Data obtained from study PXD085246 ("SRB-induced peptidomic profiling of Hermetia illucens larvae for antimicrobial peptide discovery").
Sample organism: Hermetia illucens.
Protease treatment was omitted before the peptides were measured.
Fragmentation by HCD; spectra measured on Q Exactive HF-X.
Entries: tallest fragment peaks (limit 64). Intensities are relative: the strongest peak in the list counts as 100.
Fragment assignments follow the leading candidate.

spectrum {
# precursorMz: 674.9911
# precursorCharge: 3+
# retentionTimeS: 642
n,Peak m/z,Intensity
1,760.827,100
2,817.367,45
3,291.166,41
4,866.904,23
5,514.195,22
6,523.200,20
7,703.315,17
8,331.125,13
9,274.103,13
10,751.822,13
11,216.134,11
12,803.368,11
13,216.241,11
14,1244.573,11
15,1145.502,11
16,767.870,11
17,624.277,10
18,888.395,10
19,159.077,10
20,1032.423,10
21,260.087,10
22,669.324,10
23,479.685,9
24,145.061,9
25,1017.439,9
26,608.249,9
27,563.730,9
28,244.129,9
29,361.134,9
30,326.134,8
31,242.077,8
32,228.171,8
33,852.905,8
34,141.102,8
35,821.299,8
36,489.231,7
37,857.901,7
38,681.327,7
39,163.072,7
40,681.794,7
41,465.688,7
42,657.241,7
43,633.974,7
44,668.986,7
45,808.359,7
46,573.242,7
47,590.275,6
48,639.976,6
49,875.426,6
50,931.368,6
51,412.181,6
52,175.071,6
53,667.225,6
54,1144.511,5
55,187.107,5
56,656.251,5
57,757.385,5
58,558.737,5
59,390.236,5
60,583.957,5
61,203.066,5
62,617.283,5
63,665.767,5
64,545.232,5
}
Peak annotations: y2 +GS at 163.072, y3 +K at 291.166, y4 +V at 390.236, y14 2+ at 767.870, y16 2+ +SK at 875.426, y16 3+ at 583.957, b2 +TG at 159.077, b3 +D at 274.103, b4 +S at 361.134, b5 +K at 489.231, b6 +T at 590.275, b11 2+ at 617.283, b13 2+ +DG at 703.315, b14 2+ +D at 760.827, b15 2+ +I at 817.367, b16 2+ +V at 866.904, y2-H2O at 145.061, y4-NH3 2+ at 187.107, b6-NH3 at 573.242, b14-H2O 2+ at 751.822, b15-H2O 2+ at 808.359, b16-H2O 2+ at 857.901, precursor-H2O 3+ at 668.986, precursor-NH3 3+ at 669.324, int DS-CO at 175.071, int DS at 203.066, int SK at 216.134, int VK at 228.171, int GDS-H2O at 242.077, int GDS at 260.087
Proposed peptides: {"TGDSKTQEETRDGDIVKGS": 0.99}
Modifications: none; Monoisotopic mass: 2021.9502 Da; Precursor error: +0.6 ppm; Intensity explained: 59%; Cleavages seen: 11 of 18; Organism: Hermetia illucens; Measured neutral mass: 2021.951 Da; Order taken from the database: T1-G2, Q7-R11, D12-G13, G18-S19